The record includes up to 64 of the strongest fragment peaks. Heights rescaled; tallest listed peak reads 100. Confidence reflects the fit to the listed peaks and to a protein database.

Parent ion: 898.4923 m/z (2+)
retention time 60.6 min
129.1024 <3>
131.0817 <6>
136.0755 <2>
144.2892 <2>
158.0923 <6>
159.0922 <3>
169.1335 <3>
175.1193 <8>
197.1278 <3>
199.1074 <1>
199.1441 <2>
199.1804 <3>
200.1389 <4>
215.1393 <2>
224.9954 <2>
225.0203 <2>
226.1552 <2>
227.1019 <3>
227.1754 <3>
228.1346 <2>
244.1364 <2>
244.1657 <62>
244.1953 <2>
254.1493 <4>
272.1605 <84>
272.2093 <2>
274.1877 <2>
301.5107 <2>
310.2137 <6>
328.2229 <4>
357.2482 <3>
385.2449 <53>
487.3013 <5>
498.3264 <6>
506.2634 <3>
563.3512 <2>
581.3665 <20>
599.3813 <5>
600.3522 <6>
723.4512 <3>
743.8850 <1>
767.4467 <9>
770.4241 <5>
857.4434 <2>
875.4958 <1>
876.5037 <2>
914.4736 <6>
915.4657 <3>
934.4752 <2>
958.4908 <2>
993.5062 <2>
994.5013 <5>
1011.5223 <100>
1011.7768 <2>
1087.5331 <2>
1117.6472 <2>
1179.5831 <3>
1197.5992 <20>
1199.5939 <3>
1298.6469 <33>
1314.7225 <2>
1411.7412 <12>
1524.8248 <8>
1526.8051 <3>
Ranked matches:
* (cam)-TLLITWPGSGPENVVR (prob. 0.70)
* something else (prob. 0.30)
Explained peaks:
1011.52,y10
272.16,b2
244.17,a2
385.24,b3
1298.65,y12
1197.60,y11
581.37,b5-H2O
1411.74,y13
767.45,b6-H2O
175.12,y1
1524.82,y14
131.08,a1
498.33,b4
158.09,y1-NH3
310.21,internal-LIT-H2O
914.47,y9
599.38,b5
770.42,y7
487.30,y4
994.50,y10-NH3
328.22,internal-LIT
254.15,b2-H2O
159.09,immonium W
506.26,y10++
199.18,internal-LL-CO
1179.58,y11-H2O
357.25,a3
227.18,internal-LL
197.13,internal-IT-H2O
227.10,internal-PE
215.14,internal-IT
274.19,y2
857.44,y8
199.14,internal-VV
993.51,y10-H2O
199.11,internal-PE-CO

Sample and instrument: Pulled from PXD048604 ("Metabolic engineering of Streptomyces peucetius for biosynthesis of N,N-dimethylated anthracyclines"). The specimen is from Streptomyces peucetius subsp. caesius. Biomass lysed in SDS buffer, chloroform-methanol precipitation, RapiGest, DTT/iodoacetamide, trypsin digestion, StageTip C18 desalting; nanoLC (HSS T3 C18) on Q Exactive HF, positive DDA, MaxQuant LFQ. Enzymatic digestion was performed using trypsin. Fragment spectra were generated by HCD and measured on Q Exactive HF.